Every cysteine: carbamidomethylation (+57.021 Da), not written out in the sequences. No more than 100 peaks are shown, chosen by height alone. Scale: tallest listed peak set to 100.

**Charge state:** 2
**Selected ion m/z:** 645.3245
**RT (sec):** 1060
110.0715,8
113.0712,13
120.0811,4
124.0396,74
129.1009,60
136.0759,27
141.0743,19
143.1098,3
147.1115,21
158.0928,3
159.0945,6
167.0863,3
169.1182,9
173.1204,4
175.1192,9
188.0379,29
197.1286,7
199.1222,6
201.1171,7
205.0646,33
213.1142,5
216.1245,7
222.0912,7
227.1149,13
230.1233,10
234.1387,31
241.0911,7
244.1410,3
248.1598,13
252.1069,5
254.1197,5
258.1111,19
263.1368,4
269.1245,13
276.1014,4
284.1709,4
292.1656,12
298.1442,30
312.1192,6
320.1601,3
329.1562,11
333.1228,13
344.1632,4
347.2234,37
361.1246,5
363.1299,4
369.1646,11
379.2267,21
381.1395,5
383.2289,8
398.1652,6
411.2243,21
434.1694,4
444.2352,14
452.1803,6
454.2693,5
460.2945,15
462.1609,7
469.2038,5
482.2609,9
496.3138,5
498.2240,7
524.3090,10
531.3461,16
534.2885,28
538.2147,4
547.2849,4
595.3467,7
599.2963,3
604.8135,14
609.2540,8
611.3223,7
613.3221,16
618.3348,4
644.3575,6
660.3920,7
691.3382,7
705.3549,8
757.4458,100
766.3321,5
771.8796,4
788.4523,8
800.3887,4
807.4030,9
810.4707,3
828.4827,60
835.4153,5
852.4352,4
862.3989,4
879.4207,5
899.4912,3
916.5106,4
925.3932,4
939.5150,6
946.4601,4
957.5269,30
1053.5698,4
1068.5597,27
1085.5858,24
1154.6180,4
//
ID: GM(+15.99)QEAPEAILSK
ID confidence: 0.99
Modified residues: oxidation on M2
Elemental formula: C54H92N14O20S
Precursor mass error: +0.9 ppm
Matched intensity: 44%
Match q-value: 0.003
Organism: Homo sapiens
Precursor neutral mass: 1288.634 Da
Ions assigned: y7 757.4458, y8 828.4827, y1-H2O 129.1009, b2 205.0646, y9 957.5269, y10-H2O^2 534.2885, y10-NH3 1068.5597, y10 1085.5858, PEAI internal 411.2243, y7^2 379.2267, y1 147.1115, y5 531.3461, p-CH4SO^2 613.3221, b3 333.1228, b3-CH4SO 269.1245, PEAIL internal 524.3090, b4 462.1609, y6 660.3920, y9-H2O 939.5150, b4-CH4SO 398.1652, b9-CH4SO 879.4207, b5-CH4SO 469.2038, b8-CH4SO 766.3321, a4 434.1694, y8-H2O 810.4707

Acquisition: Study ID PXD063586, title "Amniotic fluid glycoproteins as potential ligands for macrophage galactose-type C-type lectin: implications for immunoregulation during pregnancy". Sample from Homo sapiens. Experimental condition: material: amniotic fluid. Proteolytic enzyme: trypsin. Acquisition was done on Orbitrap Exploris 480.